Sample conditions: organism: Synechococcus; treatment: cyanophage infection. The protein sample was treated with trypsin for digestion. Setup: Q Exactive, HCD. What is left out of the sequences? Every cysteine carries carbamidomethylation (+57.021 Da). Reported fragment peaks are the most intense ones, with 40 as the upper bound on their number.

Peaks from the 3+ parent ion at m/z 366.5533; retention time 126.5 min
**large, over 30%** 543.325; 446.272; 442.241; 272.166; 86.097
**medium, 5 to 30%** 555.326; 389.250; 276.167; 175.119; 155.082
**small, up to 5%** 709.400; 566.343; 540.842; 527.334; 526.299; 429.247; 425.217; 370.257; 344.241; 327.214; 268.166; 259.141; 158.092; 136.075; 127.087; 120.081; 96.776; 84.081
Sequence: RLGDLPGLTR
Estimated confidence: 99%
Mods: none
Monoisotopic mass: 1096.6353 Da
Precursor mass error: +2.5 ppm
Bonds covered: 7 of 9
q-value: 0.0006
Annotated peaks: [(86.097, "immonium L/I"), (127.087, "b2-NH3++"), (155.082, "internal PG"), (158.092, "y1-NH3"), (175.119, "y1"), (259.141, "y2-NH3"), (268.166, "internal LPG"), (272.166, "y5++"), (276.167, "y2"), (327.214, "b3"), (389.250, "y3"), (425.217, "b4-NH3"), (429.247, "y4-NH3"), (442.241, "b4"), (446.272, "y4"), (526.299, "y5-NH3"), (527.334, "a5"), (543.325, "y5"), (555.326, "b5"), (709.400, "b7")]